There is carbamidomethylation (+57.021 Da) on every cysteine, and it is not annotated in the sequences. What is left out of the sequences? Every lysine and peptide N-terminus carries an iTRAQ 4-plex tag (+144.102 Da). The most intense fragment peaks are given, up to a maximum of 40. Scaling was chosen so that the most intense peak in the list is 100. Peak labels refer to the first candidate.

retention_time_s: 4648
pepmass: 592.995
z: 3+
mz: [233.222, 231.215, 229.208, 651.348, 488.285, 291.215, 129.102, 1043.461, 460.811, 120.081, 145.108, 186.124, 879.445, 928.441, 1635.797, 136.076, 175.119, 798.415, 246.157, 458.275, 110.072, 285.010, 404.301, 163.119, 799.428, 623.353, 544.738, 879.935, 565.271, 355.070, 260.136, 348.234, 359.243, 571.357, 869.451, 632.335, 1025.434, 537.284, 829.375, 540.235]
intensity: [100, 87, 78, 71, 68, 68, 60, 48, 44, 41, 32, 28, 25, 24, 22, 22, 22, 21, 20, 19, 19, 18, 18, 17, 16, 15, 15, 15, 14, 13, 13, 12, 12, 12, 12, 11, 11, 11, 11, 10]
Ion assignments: 175.119 (y_1 +R), 359.243 (y_3 +LA), 488.285 (y_4 +E), 246.157 (b_1 +T), 145.108 (intact tag)
Candidate: TALGILSAMTADELAR (fairly confident)
PTMs: only the fixed ones
Molecular formula: C73[13C]3H133N20[15N]O25S
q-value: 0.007
Protein: Holliday junction branch migration complex subunit RuvA (ruvA, Q5F636)
Organism: Neisseria gonorrhoeae
Precursor neutral mass: 1775.963 Da

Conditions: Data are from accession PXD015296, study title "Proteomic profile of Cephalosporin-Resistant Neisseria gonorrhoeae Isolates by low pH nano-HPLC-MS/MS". Sample: Neisseria gonorrhoeae. Conditions of this sample: material: cells; medium: GC agar; time: 20 h growth; extract: whole-cell lysate, tryptic peptides; itraq channels: reference strain ATCC 49226 (114) and three cephalosporin-resistant clinical isolates (115, 116, 117). Digestion was done with trypsin. Mass spectrometer: Q Exactive.